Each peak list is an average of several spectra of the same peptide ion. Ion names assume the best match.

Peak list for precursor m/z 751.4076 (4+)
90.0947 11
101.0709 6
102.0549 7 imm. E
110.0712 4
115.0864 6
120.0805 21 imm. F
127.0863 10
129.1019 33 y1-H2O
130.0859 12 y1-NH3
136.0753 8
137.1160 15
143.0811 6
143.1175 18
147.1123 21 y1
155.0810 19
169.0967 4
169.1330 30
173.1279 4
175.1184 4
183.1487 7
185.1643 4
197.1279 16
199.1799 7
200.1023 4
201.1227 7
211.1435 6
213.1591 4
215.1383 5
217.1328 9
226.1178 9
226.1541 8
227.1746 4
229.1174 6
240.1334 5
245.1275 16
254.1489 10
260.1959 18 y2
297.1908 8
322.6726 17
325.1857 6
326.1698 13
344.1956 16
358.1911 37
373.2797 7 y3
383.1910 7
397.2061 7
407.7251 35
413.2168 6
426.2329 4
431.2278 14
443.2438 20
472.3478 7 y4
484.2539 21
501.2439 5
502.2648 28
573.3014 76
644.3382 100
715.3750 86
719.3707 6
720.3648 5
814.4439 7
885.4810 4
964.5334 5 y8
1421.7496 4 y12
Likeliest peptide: FGVSAA[Trimethyl]AAVAVAAGPVEAAEEKTEFDVILK
Est. probability: 60%

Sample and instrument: This sample is of Escherichia coli origin. Fragmentation by HCD.